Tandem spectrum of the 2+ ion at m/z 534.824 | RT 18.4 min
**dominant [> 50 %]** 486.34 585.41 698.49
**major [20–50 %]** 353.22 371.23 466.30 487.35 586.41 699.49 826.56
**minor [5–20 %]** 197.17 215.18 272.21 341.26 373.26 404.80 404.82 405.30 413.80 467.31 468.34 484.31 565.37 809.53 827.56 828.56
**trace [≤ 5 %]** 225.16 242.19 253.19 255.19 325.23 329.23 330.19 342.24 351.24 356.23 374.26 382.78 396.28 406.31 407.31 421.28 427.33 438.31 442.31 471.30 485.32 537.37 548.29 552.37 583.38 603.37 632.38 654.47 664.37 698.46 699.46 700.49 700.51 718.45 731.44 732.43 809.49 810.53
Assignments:
m/z 272.21: y2 +PR
m/z 373.26: y3 +T
m/z 486.34: y4 +L
m/z 585.41: y5 +V
m/z 698.49: y6 +L
m/z 826.56: y7 +Q
m/z 413.80: y7^2
m/z 371.23: b3 +ELQ
m/z 484.31: b4 +L
m/z 583.38: b5 +V
m/z 255.19: y2-NH3
m/z 356.23: y3-NH3
m/z 468.34: y4-H2O
m/z 809.53: y7-NH3
m/z 225.16: b2-H2O
m/z 353.22: b3-H2O
m/z 466.30: b4-H2O
m/z 565.37: b5-H2O
m/z 215.18: a2
m/z 374.26: y3 M+1
m/z 485.32: b4 M+1
m/z 487.35: y4 M+1
m/z 586.41: y5 M+1
m/z 699.46: y6 M+1
m/z 810.53: y7-NH3 M+1
m/z 827.56: y7 M+1
Possible identities:
1. ELQLVLTPR [confident, 99%]
Explained intensity: 75%; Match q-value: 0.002; Protein: Intermembrane lipid transfer protein VPS13 (VPS13, Q07878); Precursor neutral mass: 1067.633 Da; Cleavage: one end was not made by the enzyme; Order not fixed by the main ion series: E1-L2, P8-R9

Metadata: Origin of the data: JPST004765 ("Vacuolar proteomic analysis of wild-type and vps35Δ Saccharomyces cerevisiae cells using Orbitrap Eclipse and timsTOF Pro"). Source organism: Saccharomyces cerevisiae. Peptides were produced with trypsin as the protease. Fragment m/z values are accurate only to about 0.5.